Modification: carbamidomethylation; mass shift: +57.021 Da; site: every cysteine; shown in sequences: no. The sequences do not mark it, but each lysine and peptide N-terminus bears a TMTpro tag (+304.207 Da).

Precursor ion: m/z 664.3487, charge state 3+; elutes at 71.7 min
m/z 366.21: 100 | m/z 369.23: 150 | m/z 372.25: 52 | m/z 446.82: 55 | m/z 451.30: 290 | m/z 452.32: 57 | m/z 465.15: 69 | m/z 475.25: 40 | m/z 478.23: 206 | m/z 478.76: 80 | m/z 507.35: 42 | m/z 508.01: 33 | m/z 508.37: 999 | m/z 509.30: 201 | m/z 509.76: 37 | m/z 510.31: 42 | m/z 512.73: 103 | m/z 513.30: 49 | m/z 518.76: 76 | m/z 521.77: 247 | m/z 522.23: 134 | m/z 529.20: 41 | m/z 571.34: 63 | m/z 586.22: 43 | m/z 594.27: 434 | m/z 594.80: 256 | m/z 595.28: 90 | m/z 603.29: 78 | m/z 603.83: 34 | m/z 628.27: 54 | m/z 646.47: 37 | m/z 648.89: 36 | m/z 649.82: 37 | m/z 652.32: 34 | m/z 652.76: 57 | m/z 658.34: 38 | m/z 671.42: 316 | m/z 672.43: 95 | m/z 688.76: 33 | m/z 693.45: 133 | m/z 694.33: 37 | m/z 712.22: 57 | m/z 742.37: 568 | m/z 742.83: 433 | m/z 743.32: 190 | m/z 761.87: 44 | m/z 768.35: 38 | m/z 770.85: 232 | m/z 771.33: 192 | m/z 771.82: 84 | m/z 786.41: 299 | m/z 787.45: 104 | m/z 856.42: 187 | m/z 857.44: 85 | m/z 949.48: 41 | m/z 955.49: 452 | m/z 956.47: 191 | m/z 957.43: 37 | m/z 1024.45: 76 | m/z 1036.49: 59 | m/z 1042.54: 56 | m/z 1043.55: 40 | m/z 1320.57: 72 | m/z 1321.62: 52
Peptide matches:
1. SSDVYVSYDYGK | near certain, 99%
Mods: only the fixed ones
Chemical formula: C78[13C]14H137N15[15N]4O29
Monoisotopic mass: 1990.0181 Da
Precursor error: +3.1 ppm
Share of listed intensity explained: 69%
Protein match: Sortilin-related receptor (SORL1, A0A1D5R0E5)
Taxon: Macaca mulatta
Measured neutral mass: 1990.024 Da
Fragment assignments: 508.37 [y(2)], 742.37 [b(10)++], 955.49 [b(6)], 594.27 [b(3)], 671.42 [y(3)], 786.41 [y(4)], 451.30 [y(1)], 521.77 [b(7)++], 770.85 [b(11)++], 478.23 [b(6)++], 509.30 [y(2) isotope], 956.47 [b(6) isotope], 856.42 [b(5)], 693.45 [b(4)], 787.45 [y(4) isotope], 512.73 [b(7)-H2O++], 672.43 [y(3) isotope], 857.44 [b(5) isotope], 603.29 [b(8)++], 518.76 [y(6)++], 1320.57 [b(9)], 1036.49 [y(6)], 452.32 [y(1) isotope], 1042.54 [b(7)], 1321.62 [b(9) isotope], 761.87 [b(11)-H2O++], 949.48 [y(5)], 1043.55 [b(7) isotope], 475.25 [y(5)++], 768.35 [y(4)-H2O], 649.82 [y(8)++], 509.76 [y(6)-H2O++], 694.33 [b(4) isotope]

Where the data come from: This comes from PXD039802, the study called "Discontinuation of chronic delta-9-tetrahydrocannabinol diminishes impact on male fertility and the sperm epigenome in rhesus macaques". Sample: Macaca mulatta. Sample details: run type: fraction series; material: seminal fluid; mixed conditions: pre-THC, moderate THC, heavy THC and post-discontinuation samples plus pooled reference. The proteins were cleaved with trypsin. The peptides were measured on Orbitrap Fusion. Expect fragment mass errors of up to 0.5 m/z.